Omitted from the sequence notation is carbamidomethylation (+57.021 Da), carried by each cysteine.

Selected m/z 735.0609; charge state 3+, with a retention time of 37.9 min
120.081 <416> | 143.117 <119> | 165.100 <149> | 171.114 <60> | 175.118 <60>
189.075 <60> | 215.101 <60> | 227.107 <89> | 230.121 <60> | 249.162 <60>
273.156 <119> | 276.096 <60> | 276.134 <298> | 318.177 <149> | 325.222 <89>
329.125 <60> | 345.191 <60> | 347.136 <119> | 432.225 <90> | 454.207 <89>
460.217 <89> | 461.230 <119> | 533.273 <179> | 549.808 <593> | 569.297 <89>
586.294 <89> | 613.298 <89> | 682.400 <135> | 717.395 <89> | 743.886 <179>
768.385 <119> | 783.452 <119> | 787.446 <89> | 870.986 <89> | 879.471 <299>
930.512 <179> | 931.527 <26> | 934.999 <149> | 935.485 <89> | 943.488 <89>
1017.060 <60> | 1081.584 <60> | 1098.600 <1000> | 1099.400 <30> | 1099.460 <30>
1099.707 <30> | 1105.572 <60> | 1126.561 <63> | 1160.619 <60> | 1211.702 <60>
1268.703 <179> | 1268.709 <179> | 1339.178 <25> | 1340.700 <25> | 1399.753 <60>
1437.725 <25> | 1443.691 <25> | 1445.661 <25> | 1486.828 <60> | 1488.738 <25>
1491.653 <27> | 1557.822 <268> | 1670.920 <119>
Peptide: GIFQSIASMGLPAFTIHSAVR
Certainty: firm
Alternative assignments: none in contention
PTMs: none; Molecular formula: C100H159N27O27S; Theoretical neutral mass: 2202.1619 Da; Explained intensity: 66%; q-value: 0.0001; Neutral mass: 2202.161 Da
Annotation: y1 +R (175.118); y6 (682.400); y7 +T (783.452); y8 +F (930.512); y10 +PA (1098.600); y10 2+ (549.808); y11 +L (1211.702); y12 +G (1268.709); y13 +M (1399.753); y14 2+ +S (743.886); y15 +A (1557.822); y16 +I (1670.920); y17 2+ +S (879.471); y18 2+ +Q (943.488); b2 +GI (171.114); b3 +F (318.177); b5 +QS (533.273); b7 +IA (717.395); b11 (1105.572); y10-NH3 (1081.584); y18-NH3 2+ (934.999); a2 (143.117); int FQ (276.134); int ASMG (347.136); imm F (120.081)

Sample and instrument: The protein sample was treated with trypsin for digestion. Analysis was carried out on TripleTOF 6600+.